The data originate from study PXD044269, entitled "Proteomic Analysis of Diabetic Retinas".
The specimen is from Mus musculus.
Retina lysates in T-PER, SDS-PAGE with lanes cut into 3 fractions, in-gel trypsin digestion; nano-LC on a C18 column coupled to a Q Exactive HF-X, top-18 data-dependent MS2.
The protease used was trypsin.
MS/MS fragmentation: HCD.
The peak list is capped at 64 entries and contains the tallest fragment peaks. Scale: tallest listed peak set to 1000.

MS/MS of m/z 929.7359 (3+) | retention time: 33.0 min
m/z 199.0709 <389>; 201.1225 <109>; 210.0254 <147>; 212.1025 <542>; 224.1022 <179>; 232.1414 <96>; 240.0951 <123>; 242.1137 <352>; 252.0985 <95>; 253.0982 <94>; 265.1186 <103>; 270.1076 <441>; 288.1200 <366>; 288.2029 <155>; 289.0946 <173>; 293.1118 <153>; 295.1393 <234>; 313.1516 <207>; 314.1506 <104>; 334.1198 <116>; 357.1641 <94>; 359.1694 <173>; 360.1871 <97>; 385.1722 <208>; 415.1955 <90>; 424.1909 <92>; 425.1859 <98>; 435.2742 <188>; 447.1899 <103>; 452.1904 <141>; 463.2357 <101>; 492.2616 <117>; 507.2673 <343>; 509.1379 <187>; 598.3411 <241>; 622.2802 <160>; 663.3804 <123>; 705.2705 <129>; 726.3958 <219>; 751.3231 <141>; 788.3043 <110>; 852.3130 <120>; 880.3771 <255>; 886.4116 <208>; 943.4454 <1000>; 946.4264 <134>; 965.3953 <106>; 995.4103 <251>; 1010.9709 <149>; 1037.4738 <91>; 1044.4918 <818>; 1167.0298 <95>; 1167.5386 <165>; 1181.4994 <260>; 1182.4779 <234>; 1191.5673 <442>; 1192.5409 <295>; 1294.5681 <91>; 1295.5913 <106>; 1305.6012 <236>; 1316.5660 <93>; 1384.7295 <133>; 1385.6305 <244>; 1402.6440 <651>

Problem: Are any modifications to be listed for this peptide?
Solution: Yes (carbamidomethylation on C5, oxidation on M7 and carbamidomethylation on C17).

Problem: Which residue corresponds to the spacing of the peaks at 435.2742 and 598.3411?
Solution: They sit 163.0669 apart, and that matches tyrosine (Y) (residue mass 163.0633).

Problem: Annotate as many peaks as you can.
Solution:
- y(2) +LR, 288.2029
- y(3) +F, 435.2742
- y(4) +Y, 598.3411
- y(5) +Q, 726.3958
- y(6) +C[Carbamidomethyl], 886.4116
- y(7) +G, 943.4454
- y(8) +T, 1044.4918
- y(9) +F, 1191.5673
- y(10) +N, 1305.6012
- y(11) +P, 1402.6440
- b(6), 705.2705
- b(7) +M[Oxidation], 852.3130
- b(8) +L, 965.3953
- y(11)-NH3, 1385.6305
- b(7)-CH4SO, 788.3043
- internal M[Oxidation]LY, 424.1909

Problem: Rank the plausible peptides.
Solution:
1. VDSGC[Carbamidomethyl]WM[Oxidation]LYEQPNFTGC[Carbamidomethyl]QYFLR (99%)

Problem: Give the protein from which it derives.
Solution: Gamma-crystallin D (Crygd, P04342), residues 38 to 59.

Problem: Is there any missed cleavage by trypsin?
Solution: It has none.

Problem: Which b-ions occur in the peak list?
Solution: b6, b7 and b8.